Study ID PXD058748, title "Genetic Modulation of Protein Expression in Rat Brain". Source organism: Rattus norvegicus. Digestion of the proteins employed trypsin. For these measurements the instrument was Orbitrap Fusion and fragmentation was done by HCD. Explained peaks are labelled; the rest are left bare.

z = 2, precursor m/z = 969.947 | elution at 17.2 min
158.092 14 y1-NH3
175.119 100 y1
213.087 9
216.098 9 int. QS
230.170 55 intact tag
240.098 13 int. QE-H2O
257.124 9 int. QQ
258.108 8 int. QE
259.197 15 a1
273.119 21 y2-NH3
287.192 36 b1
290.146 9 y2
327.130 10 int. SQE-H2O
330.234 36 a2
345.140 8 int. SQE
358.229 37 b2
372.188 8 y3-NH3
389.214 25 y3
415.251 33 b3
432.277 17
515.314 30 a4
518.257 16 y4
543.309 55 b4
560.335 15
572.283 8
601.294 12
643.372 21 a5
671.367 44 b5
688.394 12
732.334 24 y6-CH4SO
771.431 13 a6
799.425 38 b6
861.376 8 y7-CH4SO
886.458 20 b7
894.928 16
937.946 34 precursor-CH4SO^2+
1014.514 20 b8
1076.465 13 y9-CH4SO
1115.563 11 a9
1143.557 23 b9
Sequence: (tmt)-GAGQQQSQEM(ox)MEVDR
ID confidence: 0.60
Lower-ranked matches: (tmt)-GAGQQQSQEMM(ox)EVDR, probability 0.35
These differ only in where the modification sits.
Source protein: Protein phosphatase 1 regulatory subunit 7 (Ppp1r7, Q5HZV9); Residues: 6-20; Taxon: Rattus norvegicus; Neutral mass: 1937.879 Da